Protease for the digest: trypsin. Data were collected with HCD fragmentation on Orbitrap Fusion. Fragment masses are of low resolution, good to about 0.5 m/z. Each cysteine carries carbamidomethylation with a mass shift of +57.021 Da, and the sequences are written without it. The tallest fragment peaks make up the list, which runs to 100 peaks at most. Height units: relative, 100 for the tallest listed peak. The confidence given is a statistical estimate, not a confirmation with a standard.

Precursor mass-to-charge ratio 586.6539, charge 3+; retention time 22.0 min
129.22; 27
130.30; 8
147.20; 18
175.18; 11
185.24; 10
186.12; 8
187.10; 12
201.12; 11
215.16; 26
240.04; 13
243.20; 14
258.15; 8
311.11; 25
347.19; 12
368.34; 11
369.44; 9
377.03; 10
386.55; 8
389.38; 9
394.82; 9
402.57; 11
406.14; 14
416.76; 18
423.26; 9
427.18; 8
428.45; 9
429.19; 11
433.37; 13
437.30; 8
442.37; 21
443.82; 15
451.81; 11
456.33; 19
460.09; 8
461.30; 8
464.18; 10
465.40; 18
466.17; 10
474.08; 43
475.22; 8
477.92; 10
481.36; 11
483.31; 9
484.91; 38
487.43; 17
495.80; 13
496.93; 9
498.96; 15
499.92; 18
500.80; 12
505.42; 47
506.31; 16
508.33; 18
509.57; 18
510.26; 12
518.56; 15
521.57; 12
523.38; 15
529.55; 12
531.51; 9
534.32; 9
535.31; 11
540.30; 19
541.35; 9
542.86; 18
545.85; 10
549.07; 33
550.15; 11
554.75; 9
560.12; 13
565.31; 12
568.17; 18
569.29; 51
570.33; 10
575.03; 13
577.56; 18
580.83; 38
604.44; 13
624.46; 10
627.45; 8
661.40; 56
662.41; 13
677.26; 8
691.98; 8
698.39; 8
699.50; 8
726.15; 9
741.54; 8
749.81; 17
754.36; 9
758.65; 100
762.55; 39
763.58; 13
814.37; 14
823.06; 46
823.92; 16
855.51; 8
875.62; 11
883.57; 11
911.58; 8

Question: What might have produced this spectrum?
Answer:
- LEGNRKGQLTGVVCAR, probability 0.99

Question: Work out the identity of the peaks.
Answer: 758.65 y(14)(2+) | 661.40 y(6) | 505.42 y(4) | 823.06 y(15)(2+) | 762.55 y(7) | 580.83 precursor-H2O(3+) | 549.07 y(15)(3+) or b(10)(2+) | 442.37 b(8)(2+) | 506.31 y(4)+i | 498.96 b(9)(2+) | 243.20 b(2) | 662.41 y(6)+i | 604.44 y(5) | 763.58 y(7)+i | 875.62 y(8) | 883.57 b(8) | 175.18 y(1) | 698.39 b(6) | 627.45 b(12)(2+) | 677.26 b(13)(2+)